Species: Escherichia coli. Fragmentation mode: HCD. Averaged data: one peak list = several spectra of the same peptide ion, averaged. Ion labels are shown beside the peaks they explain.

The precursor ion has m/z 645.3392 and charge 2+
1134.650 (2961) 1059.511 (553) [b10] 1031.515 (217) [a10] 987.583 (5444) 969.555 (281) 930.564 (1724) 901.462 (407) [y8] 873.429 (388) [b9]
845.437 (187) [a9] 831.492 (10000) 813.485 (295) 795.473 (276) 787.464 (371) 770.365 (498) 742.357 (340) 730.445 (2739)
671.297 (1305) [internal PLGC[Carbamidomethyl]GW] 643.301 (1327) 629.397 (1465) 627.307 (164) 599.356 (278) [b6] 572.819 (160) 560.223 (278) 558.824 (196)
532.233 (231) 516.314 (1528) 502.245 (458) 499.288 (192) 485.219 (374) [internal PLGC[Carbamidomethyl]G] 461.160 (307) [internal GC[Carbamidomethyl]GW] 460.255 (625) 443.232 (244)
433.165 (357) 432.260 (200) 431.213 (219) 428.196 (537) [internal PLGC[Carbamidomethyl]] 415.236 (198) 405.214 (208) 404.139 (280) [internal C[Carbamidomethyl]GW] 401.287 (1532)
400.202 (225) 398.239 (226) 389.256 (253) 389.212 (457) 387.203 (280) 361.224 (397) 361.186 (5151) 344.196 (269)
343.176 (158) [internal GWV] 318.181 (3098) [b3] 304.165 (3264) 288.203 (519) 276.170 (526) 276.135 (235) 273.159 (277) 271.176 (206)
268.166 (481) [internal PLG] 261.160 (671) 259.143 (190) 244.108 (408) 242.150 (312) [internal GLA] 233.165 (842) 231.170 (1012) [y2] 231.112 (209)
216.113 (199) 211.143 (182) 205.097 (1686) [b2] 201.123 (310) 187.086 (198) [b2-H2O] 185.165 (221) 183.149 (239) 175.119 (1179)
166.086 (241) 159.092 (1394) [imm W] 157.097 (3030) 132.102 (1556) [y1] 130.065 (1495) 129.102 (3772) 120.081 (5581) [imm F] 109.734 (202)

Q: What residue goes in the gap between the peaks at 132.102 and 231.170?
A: The gap is 99.068, which matches valine (V), residue mass 99.068.

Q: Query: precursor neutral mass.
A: Using (m/z − 1.00728) × 2, the mass is 1288.664 Da.

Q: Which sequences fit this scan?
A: FGLAPLGC[Carbamidomethyl]GWVI (prob. 0.99)